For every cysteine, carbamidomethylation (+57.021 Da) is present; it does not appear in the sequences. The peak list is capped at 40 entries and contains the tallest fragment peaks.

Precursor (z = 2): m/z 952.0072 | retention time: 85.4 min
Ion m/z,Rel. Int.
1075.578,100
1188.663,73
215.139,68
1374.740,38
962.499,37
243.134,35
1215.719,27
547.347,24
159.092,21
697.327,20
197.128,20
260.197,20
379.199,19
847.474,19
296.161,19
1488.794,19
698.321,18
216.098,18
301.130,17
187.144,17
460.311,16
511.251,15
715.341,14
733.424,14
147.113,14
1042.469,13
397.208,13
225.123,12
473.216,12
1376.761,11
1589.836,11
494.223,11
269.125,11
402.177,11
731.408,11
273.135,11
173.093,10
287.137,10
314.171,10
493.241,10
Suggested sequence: EIATNWIIDNWSTVLK
Probability correct: 99%
Mods: none
Molecular formula: C88H135N21O26
Error: +5.8 ppm
Explained intensity: 84%
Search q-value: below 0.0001
Measured neutral mass: 1902.000 Da
Assigned peaks: y1 147.11, y2 260.20, y4 460.31, y5 547.35, y6 733.42, y7 847.47, y8 962.50, y9 1075.58, y10 1188.66, y11 1374.74, y12 1488.79, y13 1589.84, b2 243.13, b3 314.17, b6 715.34, b2-H2O 225.12, b3-H2O 296.16, b4-H2O 397.21, b5-H2O 511.25, b6-H2O 697.33, b6-NH3 698.32, a2 215.14, internal-AT 173.09, internal-TN 216.10, internal-ATN-H2O 269.13, internal-NW-CO 273.14, internal-ATN 287.14, internal-NW 301.13, internal-TNW 402.18, internal-ATNW 473.22, W immonium 159.09

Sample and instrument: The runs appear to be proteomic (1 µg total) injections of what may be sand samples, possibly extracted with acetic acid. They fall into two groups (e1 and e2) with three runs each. The digest was prepared with trypsin. Fragmentation technique: HCD.